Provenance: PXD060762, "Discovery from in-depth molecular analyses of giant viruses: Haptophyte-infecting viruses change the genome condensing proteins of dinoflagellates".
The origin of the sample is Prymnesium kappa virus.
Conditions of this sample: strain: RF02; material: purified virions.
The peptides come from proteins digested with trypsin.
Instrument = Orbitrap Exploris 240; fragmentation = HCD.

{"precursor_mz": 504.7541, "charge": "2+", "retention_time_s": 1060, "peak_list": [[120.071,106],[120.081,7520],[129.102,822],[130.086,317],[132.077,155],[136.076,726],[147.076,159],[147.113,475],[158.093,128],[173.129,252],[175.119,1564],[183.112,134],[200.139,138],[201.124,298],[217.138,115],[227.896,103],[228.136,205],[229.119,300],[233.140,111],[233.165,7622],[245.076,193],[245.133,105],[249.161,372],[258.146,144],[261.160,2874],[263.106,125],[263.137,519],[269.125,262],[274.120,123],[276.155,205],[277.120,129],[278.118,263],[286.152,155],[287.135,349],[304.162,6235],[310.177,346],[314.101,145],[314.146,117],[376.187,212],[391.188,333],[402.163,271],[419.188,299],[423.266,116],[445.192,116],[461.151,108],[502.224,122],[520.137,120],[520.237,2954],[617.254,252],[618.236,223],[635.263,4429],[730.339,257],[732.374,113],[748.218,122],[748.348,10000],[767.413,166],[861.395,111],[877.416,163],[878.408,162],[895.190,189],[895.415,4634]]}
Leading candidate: IFLDTDER
Certainty: 99%
Other candidates: n/a
Modifications: none | Protein: Major capsid protein (MCP, A0A059V7K8) | Position in protein: 142-149
Fragment ions:
120.081 imm(F)
158.093 y1-NH3
175.119 y1
201.124 int. LD-CO
229.119 int. LD
233.165 a2
245.076 int. DE
261.160 b2
286.152 y2-H2O
287.135 y2-NH3
304.162 y2
376.187 int. FLD
402.163 y3-NH3
419.188 y3
445.192 int. LDTD
461.151 int. DTDE
502.224 y4-H2O
520.237 y4
617.254 y5-H2O
618.236 y5-NH3
635.263 y5
730.339 y6-H2O
748.348 y6
895.415 y7